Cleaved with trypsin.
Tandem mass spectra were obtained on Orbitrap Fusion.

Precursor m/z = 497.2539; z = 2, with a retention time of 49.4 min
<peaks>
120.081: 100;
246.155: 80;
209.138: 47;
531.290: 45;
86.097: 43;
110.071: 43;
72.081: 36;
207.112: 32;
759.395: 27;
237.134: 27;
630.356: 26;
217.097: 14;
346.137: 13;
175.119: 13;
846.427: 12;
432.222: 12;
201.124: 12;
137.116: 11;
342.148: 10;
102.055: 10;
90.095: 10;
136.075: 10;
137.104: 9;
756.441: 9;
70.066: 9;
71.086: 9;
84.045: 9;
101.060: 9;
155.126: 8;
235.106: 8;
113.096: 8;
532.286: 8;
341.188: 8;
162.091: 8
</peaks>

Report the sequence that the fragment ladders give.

The 2+ precursor at m/z 497.2539 corresponds to a neutral mass of 992.493 Da.

The y ions, taken from the C-terminus, build up from water plus a proton (19.018):
y1 175.119: +156.101 = R
y2 246.155: +71.036 = A
y 432.222: +186.067 = possibly W, or A + D, or E + G
y 531.290: +99.068 = V
y 630.356: +99.066 = V
y 759.395: +129.039 = E
y 846.427: +87.032 = S
What remains between the final y ion and the whole peptide (MH+)? 147.07 = F

Reading, N- to C-terminus: FSEVV{186.067}AR (unresolved stretches are given as masses).

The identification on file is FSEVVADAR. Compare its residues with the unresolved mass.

The gap of 186.067 is AD, calculated 186.064.
Calculated mass 992.493 Da; observed 992.493 Da.

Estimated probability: 0.99
Marked peaks: 72.081 is immonium V; 84.045 is immonium E-H2O; 102.055 is immonium E; 120.081 is immonium F; 175.119 is y(1); 207.112 is a(2); 217.097 is b(2)-H2O; 235.106 is b(2); 246.155 is y(2); 346.137 is b(3)-H2O; 432.222 is y(4); 531.290 is y(5); 630.356 is y(6); 759.395 is y(7); 846.427 is y(8)